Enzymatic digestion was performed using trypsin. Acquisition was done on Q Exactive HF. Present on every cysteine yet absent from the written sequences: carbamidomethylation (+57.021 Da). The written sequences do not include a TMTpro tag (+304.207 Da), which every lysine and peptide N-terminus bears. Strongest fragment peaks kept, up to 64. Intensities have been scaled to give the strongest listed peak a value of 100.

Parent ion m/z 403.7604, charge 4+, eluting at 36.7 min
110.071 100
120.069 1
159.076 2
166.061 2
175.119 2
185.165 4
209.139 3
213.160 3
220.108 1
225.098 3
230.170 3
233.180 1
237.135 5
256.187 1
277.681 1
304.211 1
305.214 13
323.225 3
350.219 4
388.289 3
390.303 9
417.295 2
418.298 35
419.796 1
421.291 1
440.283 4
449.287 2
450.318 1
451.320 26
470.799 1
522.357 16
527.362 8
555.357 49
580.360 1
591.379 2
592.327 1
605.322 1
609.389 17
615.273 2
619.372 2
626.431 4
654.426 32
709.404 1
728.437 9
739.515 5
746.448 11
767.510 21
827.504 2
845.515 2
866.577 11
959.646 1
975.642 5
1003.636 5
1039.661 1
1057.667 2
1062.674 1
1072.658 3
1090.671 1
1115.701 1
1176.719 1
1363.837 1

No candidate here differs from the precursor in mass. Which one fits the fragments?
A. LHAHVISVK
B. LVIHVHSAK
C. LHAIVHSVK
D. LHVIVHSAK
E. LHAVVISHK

Candidate D: LHVIVHSAK. b and y ions that find a matching peak: 4 for A, 10 for B, 4 for C, 13 for D and 4 for E.

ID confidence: near certain, 99%
Peak annotations:
ion	m/z
y1	451.320
y2	522.357
y3	609.389
y4	746.448
y5	845.515
y7	1057.667
b1	418.298
b2	555.357
b3	654.426
b4	767.510
b5	866.577
b6	1003.636
b7	1090.671
y3-H2O	591.379
y4-H2O	728.437
y5-H2O	827.504
y6-H2O²⁺	470.799
y7-H2O	1039.661
y8-H2O	1176.719
b7-H2O	1072.658
a1	390.303
a2	527.362
a3	626.431
a4	739.515
a6	975.642
a7	1062.674
SA internal	159.076
VI-CO internal	185.165
HV-CO internal	209.139
VI internal	213.160
HS internal	225.098
HV internal	237.135
HVI internal	350.219
HVIV internal	449.287
immonium H	110.071
cleaved tag	305.214